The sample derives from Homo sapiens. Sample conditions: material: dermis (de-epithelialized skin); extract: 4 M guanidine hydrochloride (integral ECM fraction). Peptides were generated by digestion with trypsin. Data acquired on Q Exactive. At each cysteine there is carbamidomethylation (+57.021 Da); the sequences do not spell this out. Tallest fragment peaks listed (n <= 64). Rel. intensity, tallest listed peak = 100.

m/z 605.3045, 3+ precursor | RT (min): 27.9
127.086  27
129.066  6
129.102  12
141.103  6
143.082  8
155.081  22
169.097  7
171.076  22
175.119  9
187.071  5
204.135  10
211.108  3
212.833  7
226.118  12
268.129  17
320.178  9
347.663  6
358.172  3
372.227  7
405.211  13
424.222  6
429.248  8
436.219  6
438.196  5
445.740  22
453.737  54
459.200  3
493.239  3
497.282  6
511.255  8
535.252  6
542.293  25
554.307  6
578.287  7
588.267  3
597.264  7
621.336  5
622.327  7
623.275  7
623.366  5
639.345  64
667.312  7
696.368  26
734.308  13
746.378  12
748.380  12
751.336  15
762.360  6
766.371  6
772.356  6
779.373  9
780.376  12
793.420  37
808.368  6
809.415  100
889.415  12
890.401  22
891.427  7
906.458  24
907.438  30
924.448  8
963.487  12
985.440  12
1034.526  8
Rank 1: TGPPGPSGISGPP(ox)GPP(ox)GPAGK
Confidence in the match: likely
Alternative assignments: TGPP(ox)GPSGISGPPGPP(ox)GPAGK [long shot]
Explained peaks, taking the likeliest candidate: y9 at 809.42, y7 at 639.35, y10 2+ at 453.74, int(GP-CO) at 127.09, y8 at 696.37, y6 at 542.29, y10 at 906.46, int(P(ox)G) at 171.08, int(GP) at 155.08, int(GPP(ox)) at 268.13, y9 2+ at 405.21, b9-H2O at 746.38, int(GPA) at 226.12, y1-H2O at 129.10, y11 at 963.49, y2 at 204.14, y7 2+ at 320.18, y5 at 429.25, int(P(ox)G-CO) at 143.08, y4 at 372.23, int(PA) at 169.10, int(PP(ox)GPP(ox)G) at 535.25, int(PA-CO) at 141.10, int(PPGPS) at 436.22, int(AG) at 129.07, int(P(ox)GPP(ox)G) at 438.20, int(PPGPSG) at 493.24, int(PP(ox)) at 211.11